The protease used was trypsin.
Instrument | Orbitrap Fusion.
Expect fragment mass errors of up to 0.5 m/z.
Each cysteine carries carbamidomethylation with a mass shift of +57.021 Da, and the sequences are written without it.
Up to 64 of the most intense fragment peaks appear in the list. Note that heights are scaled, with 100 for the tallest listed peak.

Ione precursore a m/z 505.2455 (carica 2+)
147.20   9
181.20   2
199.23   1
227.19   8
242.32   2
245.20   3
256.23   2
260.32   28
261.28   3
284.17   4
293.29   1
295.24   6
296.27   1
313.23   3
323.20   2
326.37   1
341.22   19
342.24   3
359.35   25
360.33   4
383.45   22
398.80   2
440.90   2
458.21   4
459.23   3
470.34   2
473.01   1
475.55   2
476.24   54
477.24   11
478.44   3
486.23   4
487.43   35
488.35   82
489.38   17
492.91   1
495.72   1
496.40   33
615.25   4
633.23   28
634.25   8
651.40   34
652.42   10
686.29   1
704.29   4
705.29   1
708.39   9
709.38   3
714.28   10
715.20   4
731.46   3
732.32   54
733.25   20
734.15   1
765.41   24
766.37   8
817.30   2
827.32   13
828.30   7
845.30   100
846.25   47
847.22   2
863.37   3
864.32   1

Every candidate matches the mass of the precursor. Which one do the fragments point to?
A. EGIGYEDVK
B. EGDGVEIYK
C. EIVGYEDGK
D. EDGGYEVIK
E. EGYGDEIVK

The answer is D.

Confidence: 0.99
Peak annotations: 488.35 is y4, 732.32 is b7-H2O, 651.40 is y5, 496.40 is precursor-H2O²⁺, 260.32 is y2, 633.23 is b6-H2O, 359.35 is y3, 765.41 is y7, 383.45 is y7²⁺, 733.25 is b7-H2O+i, 341.22 is b4-H2O, 489.38 is y4+i, 652.42 is y5+i, 147.20 is y1, 708.39 is y6, 766.37 is y7+i, 227.19 is b2-H2O, 634.25 is b6-H2O+i, 360.33 is y3+i, 284.17 is b3-H2O, 245.20 is b2, 709.38 is y6+i, 863.37 is b8, 470.34 is y4-H2O, 864.32 is b8+i